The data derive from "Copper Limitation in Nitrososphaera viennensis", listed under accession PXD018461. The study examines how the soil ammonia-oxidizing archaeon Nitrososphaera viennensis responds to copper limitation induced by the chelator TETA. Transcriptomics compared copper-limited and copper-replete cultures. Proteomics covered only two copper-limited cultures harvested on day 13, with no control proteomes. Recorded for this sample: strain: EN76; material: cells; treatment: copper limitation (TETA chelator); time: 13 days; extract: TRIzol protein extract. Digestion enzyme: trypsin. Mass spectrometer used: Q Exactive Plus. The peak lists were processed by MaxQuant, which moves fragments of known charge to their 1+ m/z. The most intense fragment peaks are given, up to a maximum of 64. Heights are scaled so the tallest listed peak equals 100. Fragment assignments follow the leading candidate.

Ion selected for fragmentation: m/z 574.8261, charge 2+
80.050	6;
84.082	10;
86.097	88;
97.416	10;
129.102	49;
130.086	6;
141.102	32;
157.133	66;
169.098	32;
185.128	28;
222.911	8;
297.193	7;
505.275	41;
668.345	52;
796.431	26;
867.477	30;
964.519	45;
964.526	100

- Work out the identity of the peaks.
  y(4) 505.275; y(5) +Y 668.345; y(6) +K 796.431; y(7) +A 867.477; y(8) +P 964.526; b(2) +IA 185.128; y(1)-H2O 129.102; y(1)-NH3 130.086; a(2) 157.133; internal AP-CO 141.102; internal AP 169.098; internal PAK 297.193; K-NH3 immonium 84.082; L/I immonium 86.097

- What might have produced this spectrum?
  1) IAPAKYPNFK | 99%

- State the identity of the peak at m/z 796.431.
  m/z 796.431 represents y(6), namely the last 6 residues (KYPNFK), charge 1+.

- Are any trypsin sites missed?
  The number of missed sites is 1: after K5.

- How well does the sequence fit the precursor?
  theoretical_mz=574.8268; error=-1.2 ppm.

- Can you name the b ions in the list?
  b2.